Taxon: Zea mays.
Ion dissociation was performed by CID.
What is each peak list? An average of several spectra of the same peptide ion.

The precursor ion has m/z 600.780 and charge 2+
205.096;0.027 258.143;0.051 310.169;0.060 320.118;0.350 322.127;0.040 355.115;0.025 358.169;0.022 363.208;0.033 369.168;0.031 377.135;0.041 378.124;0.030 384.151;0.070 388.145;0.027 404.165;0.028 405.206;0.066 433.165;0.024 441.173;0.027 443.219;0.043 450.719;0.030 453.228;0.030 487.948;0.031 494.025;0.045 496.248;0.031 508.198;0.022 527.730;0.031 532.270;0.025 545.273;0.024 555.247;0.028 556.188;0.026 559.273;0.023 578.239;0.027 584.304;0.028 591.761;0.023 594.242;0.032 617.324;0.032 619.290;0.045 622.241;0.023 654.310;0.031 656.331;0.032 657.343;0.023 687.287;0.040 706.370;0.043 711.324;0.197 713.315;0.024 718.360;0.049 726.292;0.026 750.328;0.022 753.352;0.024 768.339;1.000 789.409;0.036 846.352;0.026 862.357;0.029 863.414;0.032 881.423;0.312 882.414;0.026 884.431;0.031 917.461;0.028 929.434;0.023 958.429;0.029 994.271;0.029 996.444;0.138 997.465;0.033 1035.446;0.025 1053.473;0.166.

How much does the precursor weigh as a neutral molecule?
1199.545 Da. Working: subtract the proton mass 1.00728 from the m/z, then multiply by 2.

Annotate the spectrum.
b2 (205.096), y2 (310.169), b3 (320.118), precursor-H2O 2+ (591.761), y6 (654.310), y7 (711.324), y8-H2O (750.328), y8 (768.339), y9-H2O (863.414), y9 (881.423), y9 isotope (882.414), y10 (996.444), y11-H2O (1035.446), y11 (1053.473)

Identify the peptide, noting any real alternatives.
* FGDIGGGGTEYK [secure]

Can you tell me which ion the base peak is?
The signal at m/z 768.339 corresponds to y8, namely the last 8 residues (GGGGTEYK), charge 1+.

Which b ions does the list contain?
b2 and b3.

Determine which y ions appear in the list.
y2, y6, y7, y8, y9, y10 and y11.